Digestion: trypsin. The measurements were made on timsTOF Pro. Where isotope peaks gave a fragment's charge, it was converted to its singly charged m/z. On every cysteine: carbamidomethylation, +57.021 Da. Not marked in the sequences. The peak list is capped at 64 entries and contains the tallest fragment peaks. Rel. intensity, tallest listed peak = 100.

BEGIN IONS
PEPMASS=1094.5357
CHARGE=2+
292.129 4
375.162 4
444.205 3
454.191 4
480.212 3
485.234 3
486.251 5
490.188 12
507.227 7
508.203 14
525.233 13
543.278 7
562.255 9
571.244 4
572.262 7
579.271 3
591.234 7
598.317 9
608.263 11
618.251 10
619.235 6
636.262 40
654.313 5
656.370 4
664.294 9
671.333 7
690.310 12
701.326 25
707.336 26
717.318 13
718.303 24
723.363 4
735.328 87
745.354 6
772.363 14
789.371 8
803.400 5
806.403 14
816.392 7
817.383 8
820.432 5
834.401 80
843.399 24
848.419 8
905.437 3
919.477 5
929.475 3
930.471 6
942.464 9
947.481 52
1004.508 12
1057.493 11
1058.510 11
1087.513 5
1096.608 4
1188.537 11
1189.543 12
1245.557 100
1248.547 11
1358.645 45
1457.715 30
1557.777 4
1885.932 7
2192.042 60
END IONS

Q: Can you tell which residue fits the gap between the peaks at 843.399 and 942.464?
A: The gap amounts to 99.065; the matching residue is valine (V) at residue mass 99.068.

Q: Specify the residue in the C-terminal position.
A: Arginine, symbol R.

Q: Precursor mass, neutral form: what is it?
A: Evaluating 2 × (m/z − 1.00728) gives 2187.057 Da.

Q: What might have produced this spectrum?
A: AGYPDKVVIGMDVAASEFYR - near certain, 99%

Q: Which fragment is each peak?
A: 292.129 b(3); 701.326 y(5); 772.363 y(6); 843.399 y(7); 942.464 y(8); 1057.493 y(9); 1188.537 y(10); 1189.543 y(10) 13C; 1245.557 y(11); 1358.645 y(12); 1457.715 y(13)

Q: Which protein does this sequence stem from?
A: Beta-enolase (Eno3, P21550), residues 234 to 253.

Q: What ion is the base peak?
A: At m/z 1245.557 the ion is y(11), which denotes the last 11 residues (GMDVAASEFYR), charge 1+.